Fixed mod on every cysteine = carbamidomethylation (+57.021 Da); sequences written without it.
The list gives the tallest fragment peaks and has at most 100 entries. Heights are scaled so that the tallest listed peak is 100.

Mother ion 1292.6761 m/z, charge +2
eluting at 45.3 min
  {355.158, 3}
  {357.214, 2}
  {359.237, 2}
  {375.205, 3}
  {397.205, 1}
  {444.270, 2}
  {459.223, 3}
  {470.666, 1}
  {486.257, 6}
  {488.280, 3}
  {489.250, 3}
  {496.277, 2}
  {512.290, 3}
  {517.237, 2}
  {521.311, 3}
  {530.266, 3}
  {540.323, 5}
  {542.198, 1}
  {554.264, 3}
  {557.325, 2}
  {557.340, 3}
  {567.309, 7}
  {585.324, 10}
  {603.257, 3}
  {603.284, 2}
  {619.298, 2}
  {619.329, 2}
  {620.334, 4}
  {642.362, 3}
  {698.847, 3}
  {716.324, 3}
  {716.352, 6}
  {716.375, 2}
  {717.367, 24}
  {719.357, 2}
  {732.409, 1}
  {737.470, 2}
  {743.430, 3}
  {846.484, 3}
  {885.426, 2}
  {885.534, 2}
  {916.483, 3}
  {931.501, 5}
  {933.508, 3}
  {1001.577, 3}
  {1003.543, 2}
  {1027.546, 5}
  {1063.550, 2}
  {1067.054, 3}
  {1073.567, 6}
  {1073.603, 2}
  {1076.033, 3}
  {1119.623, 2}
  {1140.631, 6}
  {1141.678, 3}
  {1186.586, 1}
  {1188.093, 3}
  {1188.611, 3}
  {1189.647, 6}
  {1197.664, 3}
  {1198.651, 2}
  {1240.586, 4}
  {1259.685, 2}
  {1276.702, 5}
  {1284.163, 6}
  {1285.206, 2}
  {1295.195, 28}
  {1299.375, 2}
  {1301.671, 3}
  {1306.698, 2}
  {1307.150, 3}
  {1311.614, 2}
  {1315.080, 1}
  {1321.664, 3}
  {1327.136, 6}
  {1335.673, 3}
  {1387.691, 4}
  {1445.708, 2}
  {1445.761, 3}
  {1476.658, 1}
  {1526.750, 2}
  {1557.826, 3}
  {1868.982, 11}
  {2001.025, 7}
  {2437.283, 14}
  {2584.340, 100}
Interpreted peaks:
375.205 y3
488.280 y4
619.329 y5
732.409 y6
1387.691 y13
1557.826 y15
1868.982 y18
1186.586 y23++
486.257 b5
585.324 b6
716.375 b7
1027.546 b10
1140.631 b11
1197.664 b12
567.309 b6-H2O
1284.163 parent-NH3++
2584.340 parent
Proposed peptide: VIDASVMPTLIGGNTNAPTIMIAER
Estimated probability: 90%
Elemental formula: C111H190N30O36S2
Calculated mass: 2583.3400 Da
Explained intensity: 41%
Bonds covered: 11 of 24
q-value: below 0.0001
Protein match: Choline dehydrogenase (CCNA_02725, A0A0H3CBD0)
Protein positions: 503-527
Neutral mass: 2583.338 Da

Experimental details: Sample from Caulobacter vibrioides NA1000. Conditions of this sample: strain: NA1000; material: whole cells. The digest was prepared with trypsin. Mass spectrometer used: timsTOF Pro.